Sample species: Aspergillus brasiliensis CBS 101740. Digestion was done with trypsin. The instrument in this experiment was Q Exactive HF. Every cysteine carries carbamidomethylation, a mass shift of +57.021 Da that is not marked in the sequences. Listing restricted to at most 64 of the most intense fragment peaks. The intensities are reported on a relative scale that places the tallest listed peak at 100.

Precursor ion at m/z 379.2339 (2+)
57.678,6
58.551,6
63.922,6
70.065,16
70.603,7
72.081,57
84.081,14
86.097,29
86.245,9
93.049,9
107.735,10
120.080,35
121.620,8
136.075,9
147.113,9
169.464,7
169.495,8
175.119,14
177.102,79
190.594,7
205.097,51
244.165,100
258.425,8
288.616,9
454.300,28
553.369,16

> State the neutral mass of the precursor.
756.453 Da, obtained as 2 × (m/z − 1.00728).

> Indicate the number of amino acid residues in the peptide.
A total of 7 residues.

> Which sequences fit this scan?
1. GFVPLPK (fairly high)

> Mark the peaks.
- 70.065: Imm-P
- 72.081: Imm-V
- 84.081: Imm-K-NH3
- 86.097: Imm-L/I
- 120.080: Imm-F
- 147.113: y1+
- 177.102: a2+
- 205.097: b2+
- 244.165: y2+
- 454.300: y4+
- 553.369: y5+

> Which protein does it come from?
D-xylose reductase [NAD(P)H] (ASPBRDRAFT_45858, A0A1L9UCW6), residues 233 to 239.

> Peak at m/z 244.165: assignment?
m/z: 244.165 | Ion: y2+ | Description: the last 2 residues (PK), charge 1+

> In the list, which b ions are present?
b2.

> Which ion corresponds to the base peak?
It is y2+ at m/z 244.165: the last 2 residues (PK), charge 1+.